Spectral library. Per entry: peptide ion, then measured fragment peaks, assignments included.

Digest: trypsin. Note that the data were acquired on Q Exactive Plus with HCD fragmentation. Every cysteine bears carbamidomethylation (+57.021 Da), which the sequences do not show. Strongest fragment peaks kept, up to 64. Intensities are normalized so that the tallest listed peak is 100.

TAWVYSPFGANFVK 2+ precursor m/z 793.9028
pk 110.071 8
pk 120.073 2
pk 120.081 24 "immonium F"
pk 127.086 2
pk 129.102 11 "y1-H2O"
pk 130.065 11
pk 130.085 5 "y1-NH3"
pk 132.080 6
pk 136.075 13 "immonium Y"
pk 141.102 2
pk 143.118 2
pk 145.097 8 "a2"
pk 147.112 6 "y1"
pk 157.133 2
pk 159.091 100 "immonium W"
pk 169.097 2
pk 169.133 2
pk 170.060 2
pk 171.112 2
pk 173.092 7 "b2"
pk 175.118 8
pk 183.149 6
pk 185.128 2
pk 186.126 5
pk 187.086 12
pk 187.144 9
pk 199.180 3
pk 211.144 3
pk 212.103 2
pk 213.086 2
pk 213.138 2
pk 215.139 3
pk 217.133 5 "internal-PF-CO"
pk 226.118 3
pk 227.175 11
pk 237.133 2
pk 241.133 8
pk 242.114 2
pk 245.128 2 "internal-PF"
pk 258.123 5 "internal-AW"
pk 258.160 15 "internal-WV-CO"
pk 262.117 3 "internal-NF"
pk 263.139 2 "internal-VY"
pk 286.154 7 "internal-WV"
pk 314.147 2
pk 359.170 25 "b3"
pk 373.187 5 "internal-PFGA"
pk 458.239 2 "b4"
pk 470.202 2
pk 487.227 3 "internal-PFGAN"
pk 507.289 2 "y4"
pk 634.293 2 "internal-PFGANF"
pk 635.349 3 "y6"
pk 650.359 2
pk 733.368 2
pk 751.488 3
pk 777.387 5
pk 848.419 2
pk 879.467 20 "y8"
pk 966.505 7 "y9"
pk 1129.562 12 "y10"
pk 1133.554 2
pk 1228.635 5 "y11"
pk 1625.011 2
Reliability: 0.99